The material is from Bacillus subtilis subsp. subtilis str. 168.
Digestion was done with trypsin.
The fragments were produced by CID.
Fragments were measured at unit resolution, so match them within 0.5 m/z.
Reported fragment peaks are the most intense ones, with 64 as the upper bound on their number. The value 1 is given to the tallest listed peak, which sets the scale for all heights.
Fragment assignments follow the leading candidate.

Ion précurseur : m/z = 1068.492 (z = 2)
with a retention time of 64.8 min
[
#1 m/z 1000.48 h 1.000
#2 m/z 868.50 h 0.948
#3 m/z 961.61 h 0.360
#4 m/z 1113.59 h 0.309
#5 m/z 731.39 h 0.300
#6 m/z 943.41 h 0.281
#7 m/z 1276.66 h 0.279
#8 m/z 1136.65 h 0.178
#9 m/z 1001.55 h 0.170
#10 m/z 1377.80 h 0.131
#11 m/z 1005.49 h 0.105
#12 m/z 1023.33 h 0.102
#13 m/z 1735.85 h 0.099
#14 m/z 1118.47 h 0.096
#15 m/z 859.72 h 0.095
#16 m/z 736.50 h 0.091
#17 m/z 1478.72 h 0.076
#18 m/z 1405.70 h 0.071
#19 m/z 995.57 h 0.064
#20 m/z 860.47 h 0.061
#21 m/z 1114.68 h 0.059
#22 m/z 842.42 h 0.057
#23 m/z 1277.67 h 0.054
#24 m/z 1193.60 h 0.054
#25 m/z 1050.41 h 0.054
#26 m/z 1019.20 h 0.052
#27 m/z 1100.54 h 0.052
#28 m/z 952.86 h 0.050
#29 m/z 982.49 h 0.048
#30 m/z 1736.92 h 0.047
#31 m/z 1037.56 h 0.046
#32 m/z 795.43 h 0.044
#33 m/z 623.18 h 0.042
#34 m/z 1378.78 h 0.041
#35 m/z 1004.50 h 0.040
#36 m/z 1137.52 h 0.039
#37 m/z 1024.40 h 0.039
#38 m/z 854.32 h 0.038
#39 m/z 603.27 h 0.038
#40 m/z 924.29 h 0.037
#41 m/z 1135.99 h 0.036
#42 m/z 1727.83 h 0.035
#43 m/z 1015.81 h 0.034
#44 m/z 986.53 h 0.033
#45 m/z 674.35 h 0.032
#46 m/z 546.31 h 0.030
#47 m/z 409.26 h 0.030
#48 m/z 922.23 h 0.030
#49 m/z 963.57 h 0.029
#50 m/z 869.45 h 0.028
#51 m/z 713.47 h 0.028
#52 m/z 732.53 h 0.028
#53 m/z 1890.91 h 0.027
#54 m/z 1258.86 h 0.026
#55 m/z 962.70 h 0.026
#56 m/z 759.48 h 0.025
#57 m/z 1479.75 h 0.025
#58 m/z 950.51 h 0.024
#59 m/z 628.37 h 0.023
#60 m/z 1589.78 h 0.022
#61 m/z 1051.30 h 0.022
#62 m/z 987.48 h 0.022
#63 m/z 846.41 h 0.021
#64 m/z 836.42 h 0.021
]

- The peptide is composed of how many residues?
  20 residues in total.

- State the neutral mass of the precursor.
  With 1.00728 as the proton mass, (m/z − 1.00728) × 2 = 2134.969 Da.

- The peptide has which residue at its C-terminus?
  Lysine, i.e. K.

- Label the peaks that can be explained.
  409.26	y3+
546.31	y4+
603.27	y5+
674.35	y6+
731.39	y7+
846.41	y8+
943.41	y9+
1000.48	y10+
1113.59	y11+
1276.66	y12+
1377.80	y13+
1478.72	y14+
1735.85	y16+
868.50	y16++
961.61	y18++
1019.20	y19++
759.48	b7+
1023.33	b9+
1136.65	b10+
1193.60	b11+
1405.70	b13+
1727.83	b17+
1890.91	b18+
713.47	y7-H2O+
982.49	y10-H2O+
859.72	y16-H2O++
842.42	b8-H2O+
1005.49	b9-H2O+
1118.47	b10-H2O+
732.53	y7+ iso1
1001.55	y10+ iso1
1024.40	b9+ iso1
1114.68	y11+ iso1
1137.52	b10+ iso1
1277.67	y12+ iso1
1378.78	y13+ iso1
1479.75	y14+ iso1
1736.92	y16+ iso1

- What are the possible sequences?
  - VDGEPC(+57.02)TTYIGPDGAGHYVK	0.99

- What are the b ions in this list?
  b7, b9, b10, b11, b13, b17 and b18.

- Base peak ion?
  The peak at m/z 1000.48 is the ion y10+, which here means the last 10 residues (GPDGAGHYVK), charge 1+.

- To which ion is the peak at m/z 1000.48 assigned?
  For m/z 1000.48, the assignment is y10+: the last 10 residues (GPDGAGHYVK), charge 1+.

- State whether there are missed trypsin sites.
  Zero.